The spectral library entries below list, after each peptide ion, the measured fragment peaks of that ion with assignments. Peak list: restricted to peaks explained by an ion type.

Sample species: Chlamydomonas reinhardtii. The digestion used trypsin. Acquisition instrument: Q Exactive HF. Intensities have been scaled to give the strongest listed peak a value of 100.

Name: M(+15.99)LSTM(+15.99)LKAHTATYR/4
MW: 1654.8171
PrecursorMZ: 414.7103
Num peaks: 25
175.119 15 y1+
233.131 15 a2+
338.181 18 y2+
365.685 26 y6-H2O++
374.691 14 y6++
385.209 10 b4-CH4SO+
401.204 21 y7-H2O++
421.221 9 y3-H2O+
439.230 94 y3+
454.736 14 b8++
465.248 21 y8-H2O++
474.256 27 y8++
492.262 15 y4-H2O+
510.267 95 y4+
521.793 16 y9-H2O++
530.801 25 y9++
572.320 18 y10-CH4SO++
593.303 15 y5-H2O+
604.321 12 y10++
611.314 100 y5+
730.364 39 y6-H2O+
748.373 57 y6+
801.401 30 y7-H2O+
819.412 69 y7+
947.504 25 y8+
Match confidence: 0.99